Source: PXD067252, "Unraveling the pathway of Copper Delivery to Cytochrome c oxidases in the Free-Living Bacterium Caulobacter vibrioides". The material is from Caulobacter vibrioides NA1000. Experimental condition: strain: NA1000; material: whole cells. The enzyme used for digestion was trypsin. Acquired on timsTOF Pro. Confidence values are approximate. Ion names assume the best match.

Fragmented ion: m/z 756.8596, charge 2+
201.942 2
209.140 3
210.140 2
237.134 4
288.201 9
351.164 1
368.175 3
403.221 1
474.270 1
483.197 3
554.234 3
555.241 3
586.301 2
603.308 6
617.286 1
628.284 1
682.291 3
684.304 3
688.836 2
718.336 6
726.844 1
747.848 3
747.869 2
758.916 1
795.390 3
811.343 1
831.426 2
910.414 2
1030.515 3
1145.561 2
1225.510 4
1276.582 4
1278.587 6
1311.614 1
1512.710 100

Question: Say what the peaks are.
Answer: 288.201 [y2], 474.270 [y4], 603.308 [y5], 718.336 [y6], 831.426 [y7], 1030.515 [y9], 1145.561 [y10], 1276.582 [y11], 237.134 [b2], 368.175 [b3], 483.197 [b4], 554.234 [b5], 682.291 [b6], 795.390 [b7], 910.414 [b8], 1225.510 [b11], 351.164 [y6-NH3²⁺], 209.140 [a2], 747.848 [prec-H2O²⁺], 1512.710 [prec]

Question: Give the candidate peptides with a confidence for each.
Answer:
* HVMDAQIDEADLR [firm, 99%]

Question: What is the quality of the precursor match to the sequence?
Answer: Calculated m/z 756.8592 implies an error of +0.5 ppm.

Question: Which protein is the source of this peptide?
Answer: Beta-glucosidase (CCNA_01832, A0A0H3C8A9), residues 224 to 236.

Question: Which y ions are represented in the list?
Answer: y2, y4, y5, y6, y7, y9, y10 and y11.